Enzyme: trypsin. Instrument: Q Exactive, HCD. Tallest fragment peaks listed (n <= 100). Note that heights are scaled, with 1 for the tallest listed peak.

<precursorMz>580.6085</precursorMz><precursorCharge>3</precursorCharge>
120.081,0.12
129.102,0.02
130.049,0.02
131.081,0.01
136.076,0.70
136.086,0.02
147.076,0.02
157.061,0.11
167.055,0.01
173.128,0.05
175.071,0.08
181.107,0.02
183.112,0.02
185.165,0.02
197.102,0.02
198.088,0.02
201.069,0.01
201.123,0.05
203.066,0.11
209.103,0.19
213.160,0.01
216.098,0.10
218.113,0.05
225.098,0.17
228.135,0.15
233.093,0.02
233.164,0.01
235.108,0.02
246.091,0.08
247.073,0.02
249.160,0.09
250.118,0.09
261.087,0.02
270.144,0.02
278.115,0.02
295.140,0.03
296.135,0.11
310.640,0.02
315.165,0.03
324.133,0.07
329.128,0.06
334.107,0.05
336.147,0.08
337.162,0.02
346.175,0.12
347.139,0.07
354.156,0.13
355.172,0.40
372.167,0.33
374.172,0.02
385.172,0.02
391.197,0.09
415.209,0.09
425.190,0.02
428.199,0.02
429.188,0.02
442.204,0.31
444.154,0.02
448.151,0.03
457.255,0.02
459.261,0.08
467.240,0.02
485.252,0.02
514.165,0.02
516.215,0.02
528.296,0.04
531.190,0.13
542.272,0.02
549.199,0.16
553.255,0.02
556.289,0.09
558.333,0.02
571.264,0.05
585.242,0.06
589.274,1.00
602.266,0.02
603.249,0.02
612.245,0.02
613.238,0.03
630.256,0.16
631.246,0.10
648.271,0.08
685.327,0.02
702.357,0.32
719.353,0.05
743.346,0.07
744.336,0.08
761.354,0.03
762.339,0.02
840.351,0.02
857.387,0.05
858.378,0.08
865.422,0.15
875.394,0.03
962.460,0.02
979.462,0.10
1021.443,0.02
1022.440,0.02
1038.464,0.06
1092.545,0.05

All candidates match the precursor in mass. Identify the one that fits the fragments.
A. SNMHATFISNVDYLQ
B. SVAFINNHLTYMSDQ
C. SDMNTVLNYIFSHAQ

C: SDMNTVLNYIFSHAQ. In terms of matched b and y ions, the counts are 1 for A, 2 for B and 18 for C.

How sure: firm
Matched peaks:
* 589.27 = y5
* 136.08 = imm(Y)
* 355.17 = y3
* 372.17 = internal FSH
* 702.36 = y6
* 442.20 = y4
* 209.10 = internal HA
* 225.10 = internal SH
* 630.26 = b6-18
* 549.20 = b5
* 865.42 = y7
* 228.14 = internal LN
* 354.16 = internal FSH-18
* 531.19 = b5-18
* 120.08 = imm(F)
* 296.14 = internal SHA
* 203.07 = b2
* 979.46 = y8
* 216.10 = internal NT
* 631.25 = b6-17
* 391.20 = internal LNY
* 250.12 = internal NY-28
* 175.07 = a2
* 246.09 = internal MN
* 648.27 = b6
* 347.14 = internal MNT
* 743.35 = b7-18
* 1038.46 = b9
* 329.13 = internal MNT-18
* 173.13 = internal TV-28
* 571.26 = y5-18
* 201.12 = internal TV
* 857.39 = b8-18
* 334.11 = b3
* 218.11 = y2
* 1092.55 = y9
* 295.14 = y5(2+)
* 448.15 = b4
* 875.39 = b8
* 761.35 = b7
* 315.17 = internal NTV
* 278.12 = internal NY
* 485.25 = internal IFSH
* 181.11 = internal HA-28
* 183.11 = internal TV-18
* 198.09 = internal NT-18
* 130.05 = y1-17
* 185.17 = internal VL-28
* 197.10 = internal SH-28
* 147.08 = y1
* 337.16 = y3-18
* 685.33 = y6-17
* 247.07 = internal DM
* 235.11 = internal FS
* 213.16 = internal VL